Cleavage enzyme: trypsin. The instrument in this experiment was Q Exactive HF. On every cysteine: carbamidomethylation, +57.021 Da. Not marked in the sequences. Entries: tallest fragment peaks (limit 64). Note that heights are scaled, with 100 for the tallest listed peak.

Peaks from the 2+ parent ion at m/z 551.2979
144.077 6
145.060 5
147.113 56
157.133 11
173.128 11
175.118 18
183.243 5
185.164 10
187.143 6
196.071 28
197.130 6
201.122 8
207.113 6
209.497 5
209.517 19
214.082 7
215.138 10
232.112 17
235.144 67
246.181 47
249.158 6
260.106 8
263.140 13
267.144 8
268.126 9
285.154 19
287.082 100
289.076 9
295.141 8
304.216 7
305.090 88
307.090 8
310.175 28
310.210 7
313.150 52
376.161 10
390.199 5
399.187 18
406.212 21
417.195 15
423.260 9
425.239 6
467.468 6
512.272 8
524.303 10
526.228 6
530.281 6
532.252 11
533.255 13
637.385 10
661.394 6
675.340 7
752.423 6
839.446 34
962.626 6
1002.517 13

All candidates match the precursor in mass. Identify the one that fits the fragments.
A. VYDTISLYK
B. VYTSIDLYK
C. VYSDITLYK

C fits best.

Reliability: 0.99
Peak annotations:
147.11	y1
310.18	y2
423.26	y3
524.30	y4
637.39	y5
752.42	y6
839.45	y7
1002.52	y8
263.14	b2
235.14	a2
417.20	int(SDIT)